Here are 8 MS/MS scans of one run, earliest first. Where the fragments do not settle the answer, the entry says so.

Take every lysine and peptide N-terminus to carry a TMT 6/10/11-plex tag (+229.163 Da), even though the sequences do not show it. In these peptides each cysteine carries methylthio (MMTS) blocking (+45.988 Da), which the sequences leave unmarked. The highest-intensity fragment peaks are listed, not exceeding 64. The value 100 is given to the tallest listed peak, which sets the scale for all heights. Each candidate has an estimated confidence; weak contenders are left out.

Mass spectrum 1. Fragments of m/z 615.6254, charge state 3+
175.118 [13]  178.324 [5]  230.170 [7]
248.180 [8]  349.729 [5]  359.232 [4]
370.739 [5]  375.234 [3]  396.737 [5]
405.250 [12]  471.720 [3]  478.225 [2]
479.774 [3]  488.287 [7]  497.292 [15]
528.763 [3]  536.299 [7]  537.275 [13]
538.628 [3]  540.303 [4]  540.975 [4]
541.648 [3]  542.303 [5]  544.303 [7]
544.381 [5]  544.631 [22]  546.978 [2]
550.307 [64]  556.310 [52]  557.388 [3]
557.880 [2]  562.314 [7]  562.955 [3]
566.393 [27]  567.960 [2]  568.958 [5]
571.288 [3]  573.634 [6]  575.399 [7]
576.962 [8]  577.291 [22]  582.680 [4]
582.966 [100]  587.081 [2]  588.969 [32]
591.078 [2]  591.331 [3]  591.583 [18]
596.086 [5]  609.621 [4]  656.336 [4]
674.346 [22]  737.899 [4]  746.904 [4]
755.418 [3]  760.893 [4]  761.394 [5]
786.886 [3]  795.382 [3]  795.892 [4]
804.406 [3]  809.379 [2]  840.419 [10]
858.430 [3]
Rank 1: TRPRS[Phospho]PS[Phospho]PVSSER
Estimated probability: 98%
Protein's organism: Mus musculus
Fragment matches: 175.118 = y1 | 230.170 = whole tag | 370.739 = b4(2+) | 405.250 = b5-98(2+) | 478.225 = y4 | 537.275 = b7-98(2+) | 577.291 = y5 | 582.966 = prec-98(3+) | 609.621 = prec-18(3+) | 656.336 = y6-18 | 674.346 = y6 | 786.886 = b12-98(2+) | 840.419 = y8-98

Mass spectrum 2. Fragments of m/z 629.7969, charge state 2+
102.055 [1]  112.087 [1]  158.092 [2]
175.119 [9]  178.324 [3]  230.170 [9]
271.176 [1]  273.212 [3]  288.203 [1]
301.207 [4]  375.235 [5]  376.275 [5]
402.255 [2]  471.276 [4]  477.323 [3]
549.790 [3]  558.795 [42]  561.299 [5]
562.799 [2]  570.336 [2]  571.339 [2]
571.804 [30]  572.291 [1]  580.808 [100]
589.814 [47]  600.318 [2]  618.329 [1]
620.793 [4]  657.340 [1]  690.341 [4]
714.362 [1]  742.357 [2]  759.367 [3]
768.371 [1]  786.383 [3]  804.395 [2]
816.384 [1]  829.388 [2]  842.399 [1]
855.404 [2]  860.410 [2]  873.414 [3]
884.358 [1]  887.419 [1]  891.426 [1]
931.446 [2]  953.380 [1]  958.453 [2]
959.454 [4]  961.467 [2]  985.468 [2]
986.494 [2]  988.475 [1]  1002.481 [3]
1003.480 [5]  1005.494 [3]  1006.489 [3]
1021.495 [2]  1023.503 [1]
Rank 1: ATS[Phospho]EGESLR
Estimated probability: 98%
Protein's organism: Mus musculus
Fragment matches: 102.055 = immonium E | 112.087 = immonium R-17 | 158.092 = y1-17 | 175.119 = y1 | 230.170 = whole tag | 271.176 = y2-17 | 273.212 = a1 | 288.203 = y2 | 301.207 = b1 | 375.235 = y3 | 402.255 = b2 | 471.276 = b3-98 | 561.299 = y5 | 580.808 = prec-98(2+) | 600.318 = b4-98 | 620.793 = prec-18(2+) | 657.340 = b5-98 | 690.341 = y6 | 759.367 = y7-98 | 786.383 = b6-98 | 860.410 = y8-98 | 873.414 = b7-98 | 884.358 = b6 | 953.380 = b7-18 | 986.494 = b8-98

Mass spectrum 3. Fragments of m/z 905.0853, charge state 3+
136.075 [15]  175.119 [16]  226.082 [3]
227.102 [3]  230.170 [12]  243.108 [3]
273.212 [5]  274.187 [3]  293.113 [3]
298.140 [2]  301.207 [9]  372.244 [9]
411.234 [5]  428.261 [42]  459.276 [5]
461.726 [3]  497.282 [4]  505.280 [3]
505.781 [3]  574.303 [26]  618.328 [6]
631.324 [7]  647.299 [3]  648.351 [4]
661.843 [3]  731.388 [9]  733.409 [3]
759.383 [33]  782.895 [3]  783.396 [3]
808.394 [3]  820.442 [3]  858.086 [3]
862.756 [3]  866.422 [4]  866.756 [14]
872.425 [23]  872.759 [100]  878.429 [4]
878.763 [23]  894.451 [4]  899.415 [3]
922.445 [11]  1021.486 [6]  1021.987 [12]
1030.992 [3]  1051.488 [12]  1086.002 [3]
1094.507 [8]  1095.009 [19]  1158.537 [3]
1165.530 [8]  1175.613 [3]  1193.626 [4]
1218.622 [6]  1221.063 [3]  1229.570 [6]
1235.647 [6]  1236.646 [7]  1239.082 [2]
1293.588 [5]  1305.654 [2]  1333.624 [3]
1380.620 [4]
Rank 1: AASDGQYENQSPEATSPRS[Phospho]PGVR
Estimated probability: 90%
Could also be: AASDGQYENQSPEATS[Phospho]PRSPGVR (prob. 5%)
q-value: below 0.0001
Protein's organism: Mus musculus
Fragment matches, taking the likeliest candidate: 136.075 = immonium Y | 175.119 = y1 | 227.102 = PE internal | 230.170 = whole tag | 243.108 = NQ internal | 273.212 = a1 | 274.187 = y2 | 293.113 = YE internal | 298.140 = PEA internal | 301.207 = b1 | 372.244 = b2 | 411.234 = y4-17 | 428.261 = y4 | 459.276 = b3 | 497.282 = y5-98 | 505.280 = y10-98(2+) | 505.781 = y10-98(2+) isotope | 574.303 = b4 | 618.328 = y12-98(2+) | 631.324 = b5 | 661.843 = y13-98(2+) | 731.388 = a6 | 759.383 = b6 | 782.895 = y15-98(2+) | 783.396 = y15-98(2+) isotope | 872.425 = prec-98(3+) | 894.451 = a7 | 899.415 = prec-17(3+) | 922.445 = b7 | 1021.486 = y19-98(2+) | 1021.987 = y19-98(2+) isotope | 1051.488 = b8 | 1094.507 = b19-98(2+) | 1095.009 = b19-98(2+) isotope | 1165.530 = b9 | 1235.647 = y12-98 | 1236.646 = y12-98 isotope | 1293.588 = b10 | 1333.624 = y12 | 1380.620 = b11

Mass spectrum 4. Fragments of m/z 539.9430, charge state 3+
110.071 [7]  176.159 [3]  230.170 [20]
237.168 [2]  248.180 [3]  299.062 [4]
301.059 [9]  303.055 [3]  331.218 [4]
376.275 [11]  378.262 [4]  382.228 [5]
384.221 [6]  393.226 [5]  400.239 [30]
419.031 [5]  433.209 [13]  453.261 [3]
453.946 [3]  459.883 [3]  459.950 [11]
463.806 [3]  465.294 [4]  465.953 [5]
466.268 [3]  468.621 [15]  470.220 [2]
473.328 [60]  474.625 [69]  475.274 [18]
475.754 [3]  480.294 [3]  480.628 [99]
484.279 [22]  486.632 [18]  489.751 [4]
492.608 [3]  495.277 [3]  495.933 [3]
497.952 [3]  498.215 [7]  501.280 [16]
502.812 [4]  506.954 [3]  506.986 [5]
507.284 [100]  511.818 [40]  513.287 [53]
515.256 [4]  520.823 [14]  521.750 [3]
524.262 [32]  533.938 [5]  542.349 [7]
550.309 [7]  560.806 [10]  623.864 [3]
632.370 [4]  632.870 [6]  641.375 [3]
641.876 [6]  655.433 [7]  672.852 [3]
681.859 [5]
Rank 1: TS[Phospho]PNRLS[Phospho]PK
Estimated probability: 99%
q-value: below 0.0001
Protein's organism: Mus musculus
Fragment matches: 230.170 = whole tag | 237.168 = y2(2+) | 331.218 = b1 | 376.275 = y1 | 384.221 = b5-98(2+) | 400.239 = b2-98 | 433.209 = b5(2+) | 470.220 = a2 | 473.328 = y2 | 489.751 = b6(2+) | 498.215 = b2 | 507.284 = prec-98(3+) | 511.818 = y7-98(2+) | 524.262 = b7-98(2+) | 533.938 = prec-18(3+) | 542.349 = y3-98 | 560.806 = y7(2+) | 655.433 = y4-98

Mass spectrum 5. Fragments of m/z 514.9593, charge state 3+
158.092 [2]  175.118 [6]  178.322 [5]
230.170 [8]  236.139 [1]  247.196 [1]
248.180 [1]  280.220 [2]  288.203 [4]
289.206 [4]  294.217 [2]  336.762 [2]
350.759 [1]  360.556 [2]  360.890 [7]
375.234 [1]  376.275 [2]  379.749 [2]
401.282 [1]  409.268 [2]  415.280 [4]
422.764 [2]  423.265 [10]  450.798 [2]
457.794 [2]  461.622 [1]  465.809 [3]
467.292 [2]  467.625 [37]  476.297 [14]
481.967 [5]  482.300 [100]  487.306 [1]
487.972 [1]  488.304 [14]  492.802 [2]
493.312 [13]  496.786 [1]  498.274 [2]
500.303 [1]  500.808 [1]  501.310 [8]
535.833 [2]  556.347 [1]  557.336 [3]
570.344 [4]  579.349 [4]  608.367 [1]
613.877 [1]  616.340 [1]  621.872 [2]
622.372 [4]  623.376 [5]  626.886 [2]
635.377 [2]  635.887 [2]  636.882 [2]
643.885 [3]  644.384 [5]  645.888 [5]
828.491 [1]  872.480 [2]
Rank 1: KIEATS[Phospho]SLR
Estimated probability: 70%
Could also be: KIEAT[Phospho]SSLR (prob. 25%)
Protein's organism: Mus musculus
Fragment matches, taking the likeliest candidate: 158.092 = y1-17 | 175.118 = y1 | 230.170 = whole tag | 288.203 = y2 | 294.217 = b1(2+) | 350.759 = b2(2+) | 375.234 = y3 | 415.280 = b3(2+) | 450.798 = b4(2+) | 482.300 = prec-98(3+) | 535.833 = b6-98(2+) | 579.349 = b7-98(2+) | 616.340 = y6-98 | 635.887 = b8-98(2+)

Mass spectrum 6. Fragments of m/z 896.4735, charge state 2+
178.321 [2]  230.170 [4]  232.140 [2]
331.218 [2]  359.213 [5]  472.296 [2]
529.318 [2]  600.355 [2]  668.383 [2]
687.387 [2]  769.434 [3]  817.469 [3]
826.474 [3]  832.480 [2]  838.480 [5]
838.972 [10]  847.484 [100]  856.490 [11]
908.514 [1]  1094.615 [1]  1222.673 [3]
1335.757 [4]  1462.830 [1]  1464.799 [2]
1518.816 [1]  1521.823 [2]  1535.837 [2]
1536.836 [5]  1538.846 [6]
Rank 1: ELGASVS[Phospho]KYSGR
Estimated probability: 50%
Could also be: ELGASVSKYS[Phospho]GR (prob. 45%)
Protein's organism: Mus musculus
Fragment matches, taking the likeliest candidate: 230.170 = whole tag | 232.140 = y2 | 331.218 = a1 | 359.213 = b1 | 472.296 = b2 | 529.318 = b3 | 600.355 = b4 | 668.383 = y11-98(2+) | 687.387 = b5 | 847.484 = prec-98(2+) | 908.514 = y6-98 | 1094.615 = y8-98 | 1222.673 = y10-98 | 1335.757 = y11-98 | 1462.830 = b10-98

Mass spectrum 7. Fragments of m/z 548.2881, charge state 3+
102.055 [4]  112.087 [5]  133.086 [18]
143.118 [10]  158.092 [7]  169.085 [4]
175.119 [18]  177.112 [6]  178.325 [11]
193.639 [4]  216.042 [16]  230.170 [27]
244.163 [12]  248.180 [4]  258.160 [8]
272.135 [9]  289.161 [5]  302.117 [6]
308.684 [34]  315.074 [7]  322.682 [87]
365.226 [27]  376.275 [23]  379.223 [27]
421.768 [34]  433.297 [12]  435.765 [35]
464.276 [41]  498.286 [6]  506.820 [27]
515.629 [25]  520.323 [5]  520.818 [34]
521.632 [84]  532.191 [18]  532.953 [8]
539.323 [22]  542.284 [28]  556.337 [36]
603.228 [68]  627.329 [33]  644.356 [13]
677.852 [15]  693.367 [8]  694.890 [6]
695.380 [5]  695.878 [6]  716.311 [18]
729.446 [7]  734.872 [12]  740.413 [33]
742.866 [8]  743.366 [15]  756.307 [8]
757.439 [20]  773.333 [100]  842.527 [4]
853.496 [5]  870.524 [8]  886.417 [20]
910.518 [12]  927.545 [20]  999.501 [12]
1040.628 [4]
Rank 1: REELIGIAY[Phospho]NR
Estimated probability: 99%
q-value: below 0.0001
Protein's organism: Mus musculus
Fragment matches: 102.055 = immonium E | 112.087 = immonium R-17 | 158.092 = y1-17 | 175.119 = y1 | 193.639 = b1(2+) | 216.042 = immonium Y(ph) | 230.170 = whole tag | 258.160 = b2(2+) | 272.135 = y2-17 | 289.161 = y2 | 302.117 = y4(2+) | 315.074 = AY[Phospho] internal | 322.682 = b3(2+) | 379.223 = b4(2+) | 435.765 = b5(2+) | 464.276 = b6(2+) | 498.286 = b2-17 | 515.629 = prec-98(3+) | 520.818 = b7(2+) | 532.191 = y3 | 542.284 = prec-18(3+) | 556.337 = b8(2+) | 603.228 = y4 | 627.329 = b3-17 | 644.356 = b3 | 677.852 = b9(2+) | 716.311 = y5 | 729.446 = a4 | 734.872 = b10(2+) | 740.413 = b4-17 | 756.307 = y6-17 | 757.439 = b4 | 773.333 = y6 | 842.527 = a5 | 853.496 = b5-17 | 870.524 = b5 | 886.417 = y7 | 910.518 = b6-17 | 927.545 = b6 | 999.501 = y8 | 1040.628 = b7

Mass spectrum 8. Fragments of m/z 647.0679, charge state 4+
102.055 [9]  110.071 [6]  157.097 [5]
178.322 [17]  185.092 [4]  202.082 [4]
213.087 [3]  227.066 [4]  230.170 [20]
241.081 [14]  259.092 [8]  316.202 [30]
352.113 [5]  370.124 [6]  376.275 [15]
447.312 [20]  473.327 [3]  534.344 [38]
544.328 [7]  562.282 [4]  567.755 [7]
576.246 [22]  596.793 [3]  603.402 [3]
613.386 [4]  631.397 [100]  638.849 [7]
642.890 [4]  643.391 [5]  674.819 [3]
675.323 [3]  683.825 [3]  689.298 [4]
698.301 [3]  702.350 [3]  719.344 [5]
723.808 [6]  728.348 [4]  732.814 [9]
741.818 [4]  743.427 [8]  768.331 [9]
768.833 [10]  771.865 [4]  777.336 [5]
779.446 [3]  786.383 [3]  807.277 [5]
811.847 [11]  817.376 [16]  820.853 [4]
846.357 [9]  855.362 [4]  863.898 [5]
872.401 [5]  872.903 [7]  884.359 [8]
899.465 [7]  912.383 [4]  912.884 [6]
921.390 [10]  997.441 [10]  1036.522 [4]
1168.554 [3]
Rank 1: CQS[Phospho]PILHSSSSASSNIPSAK
Estimated probability: 99%
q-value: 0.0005
Protein's organism: Mus musculus
Fragment matches: 110.071 = immonium H | 157.097 = PS-28 internal | 185.092 = PS internal | 202.082 = SN internal | 230.170 = whole tag | 316.202 = y4(2+) | 376.275 = y1 | 447.312 = y2 | 534.344 = y3 | 562.282 = b8-98(2+) | 567.755 = b7(2+) | 576.246 = b3-98 | 613.386 = y4-18 | 631.397 = y4 | 689.298 = b10-18(2+) | 698.301 = b10(2+) | 728.348 = b12-98(2+) | 732.814 = b11-18(2+) | 741.818 = b11(2+) | 768.331 = b12-18(2+) | 768.833 = b12-18(2+) isotope | 771.865 = b13-98(2+) | 777.336 = b12(2+) | 786.383 = b5-98 | 811.847 = b13-18(2+) | 820.853 = b13(2+) | 855.362 = b14-18(2+) | 872.401 = b15-98(2+) | 872.903 = b15-98(2+) isotope | 884.359 = b5 | 899.465 = b6-98 | 912.383 = b15-18(2+) | 912.884 = b15-17(2+) | 921.390 = b15(2+) | 997.441 = b6 | 1036.522 = b7-98

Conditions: Derived from Mus musculus. The sample: strain: C57BL/6J; material: quadriceps muscle; extract: TiO2 phosphopeptide enrichment (acetyl-lysine flow-through); sex: female; mixed groups: young, aged, aged + Corylin, pooled reference. Digested with trypsin. The data come from Orbitrap Fusion Lumos.